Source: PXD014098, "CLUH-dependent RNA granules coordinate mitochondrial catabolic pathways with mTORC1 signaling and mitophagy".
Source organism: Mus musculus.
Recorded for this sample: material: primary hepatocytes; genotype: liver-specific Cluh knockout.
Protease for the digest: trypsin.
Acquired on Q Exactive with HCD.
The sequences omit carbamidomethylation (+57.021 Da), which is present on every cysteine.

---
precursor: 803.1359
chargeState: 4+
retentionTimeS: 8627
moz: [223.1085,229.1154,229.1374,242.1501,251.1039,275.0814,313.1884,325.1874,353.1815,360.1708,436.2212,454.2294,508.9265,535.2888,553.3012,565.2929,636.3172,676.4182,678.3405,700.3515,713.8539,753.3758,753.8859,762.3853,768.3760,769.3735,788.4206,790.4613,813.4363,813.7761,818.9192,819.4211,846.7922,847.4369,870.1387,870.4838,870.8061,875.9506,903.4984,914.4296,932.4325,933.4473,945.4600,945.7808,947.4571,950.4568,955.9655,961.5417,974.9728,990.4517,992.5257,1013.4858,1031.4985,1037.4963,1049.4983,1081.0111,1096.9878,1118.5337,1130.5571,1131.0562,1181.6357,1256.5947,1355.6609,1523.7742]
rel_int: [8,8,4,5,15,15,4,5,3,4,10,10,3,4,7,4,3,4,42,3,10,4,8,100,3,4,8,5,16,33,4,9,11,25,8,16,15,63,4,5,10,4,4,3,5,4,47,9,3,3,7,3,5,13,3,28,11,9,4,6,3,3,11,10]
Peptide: ELGATVESYVSYCGGLPAPEHSDNPLRYK
Probability correct: 0.99
Lower-ranked matches: -
Modifications: only the fixed ones; Calculated mass: 3208.5135 Da; Intensity explained: 69%; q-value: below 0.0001; Protein: Alpha-aminoadipic semialdehyde synthase, mitochondrial (Aass, Q99K67); Protein positions: 621-649; Order not shown by the fragments: E1-E7, S8-Y9, P19-E20, S22-D23, P25-K29
Identified fragments: 676.4182 = y5, 790.4613 = y6, 992.5257 = y8, 565.2929 = y9^2, 1355.6609 = y11, 678.3405 = y11^2, 713.8539 = y12^2, 1523.7742 = y13, 762.3853 = y13^2, 818.9192 = y14^2, 847.4369 = y15^2, 875.9506 = y16^2, 955.9655 = y17^2, 1037.4963 = y18^2, 1081.0111 = y19^2, 1130.5571 = y20^2, 700.3515 = b7, 950.4568 = b9, 1049.4983 = b10, 753.3758 = y13-18^2, 947.4571 = y17-17^2, 353.1815 = b4-18, 454.2294 = b5-18, 553.3012 = b6-18, 769.3735 = b8-18, 932.4325 = b9-18, 1031.4985 = b10-18, 1118.5337 = b11-18, 223.1085 = SY-28 internal, 242.1501 = LGA internal, 251.1039 = SY internal, 275.0814 = CGG internal, 325.1874 = NPL internal, 1131.0562 = y20^2 M+1